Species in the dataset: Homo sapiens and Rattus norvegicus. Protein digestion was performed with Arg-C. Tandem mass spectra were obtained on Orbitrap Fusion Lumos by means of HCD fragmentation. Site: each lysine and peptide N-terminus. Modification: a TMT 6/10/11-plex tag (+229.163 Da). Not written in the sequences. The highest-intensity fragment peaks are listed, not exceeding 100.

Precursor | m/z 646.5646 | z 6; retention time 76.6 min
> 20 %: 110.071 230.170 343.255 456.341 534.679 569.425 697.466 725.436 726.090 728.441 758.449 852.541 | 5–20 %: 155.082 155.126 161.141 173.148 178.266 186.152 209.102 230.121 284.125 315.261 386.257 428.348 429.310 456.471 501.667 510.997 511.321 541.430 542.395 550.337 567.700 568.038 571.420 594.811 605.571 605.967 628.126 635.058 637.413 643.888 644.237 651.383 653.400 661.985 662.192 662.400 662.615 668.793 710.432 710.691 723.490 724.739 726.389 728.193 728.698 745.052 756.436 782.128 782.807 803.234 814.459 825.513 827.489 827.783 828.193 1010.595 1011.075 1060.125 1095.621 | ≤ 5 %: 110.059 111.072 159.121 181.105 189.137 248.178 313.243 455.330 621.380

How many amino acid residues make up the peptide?
26 residues in total.

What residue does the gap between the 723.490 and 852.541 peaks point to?
Measured gap 129.051 versus residue mass 129.043: a match to glutamate (E).

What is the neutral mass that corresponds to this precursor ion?
M = (m/z − 1.00728) × 6 = 3873.344 Da.

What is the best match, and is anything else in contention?
LLLPGELAKHAVSEGTKAVTKYTSSK
Confidence: 0.99
Other candidates: -

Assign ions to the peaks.
- imm H, 110.071
- internal PG, 155.082
- internal HA, 209.102
- whole tag, 230.170
- internal PGE, 284.125
- a(1), 315.261
- b(1), 343.255
- a(2), 428.348
- b(2), 456.341
- b(10)+++, 510.997
- b(11)+++, 534.679
- a(3), 541.430
- y(3), 550.337
- b(12)+++, 567.700
- b(12)+++ iso1, 568.038
- b(3), 569.425
- y(4), 651.383
- y(12)+++, 653.400
- b(9)++, 697.466
- b(5), 723.490
- y(14)+++, 725.436
- y(15)+++, 758.449
- y(16)+++, 782.128
- y(5), 814.459
- b(6), 852.541

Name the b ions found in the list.
b1, b2, b3, b5, b6, b9, b10, b11 and b12.

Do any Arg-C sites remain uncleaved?
Zero.